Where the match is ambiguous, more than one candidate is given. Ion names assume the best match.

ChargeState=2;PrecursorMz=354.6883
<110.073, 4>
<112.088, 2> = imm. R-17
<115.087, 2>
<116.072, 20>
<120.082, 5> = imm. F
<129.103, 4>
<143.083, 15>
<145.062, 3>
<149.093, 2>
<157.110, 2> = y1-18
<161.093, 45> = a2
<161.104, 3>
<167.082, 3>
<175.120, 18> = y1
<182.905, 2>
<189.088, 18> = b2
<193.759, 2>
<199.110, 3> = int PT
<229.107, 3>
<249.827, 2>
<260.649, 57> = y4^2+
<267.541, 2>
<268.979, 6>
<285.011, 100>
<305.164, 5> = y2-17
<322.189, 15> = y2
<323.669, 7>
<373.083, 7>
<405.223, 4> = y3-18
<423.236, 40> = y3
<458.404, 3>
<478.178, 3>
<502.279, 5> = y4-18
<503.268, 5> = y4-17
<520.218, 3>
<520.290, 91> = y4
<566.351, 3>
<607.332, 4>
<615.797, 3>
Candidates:
1. TSPTFR | high, 99%
Modifications: none
Molecular formula: C31H49N9O10
Precursor error: +2.5 ppm
Intensity explained: 60%
Protein match: Large ribosomal subunit protein uL23 (RPL23A, P62750)
Protein's organism: Homo sapiens
Precursor neutral mass: 707.362 Da
Order not shown by the fragments: T1-S2

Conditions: Organism of origin: Homo sapiens. The proteins were cleaved with trypsin. Dissociation method: HCD.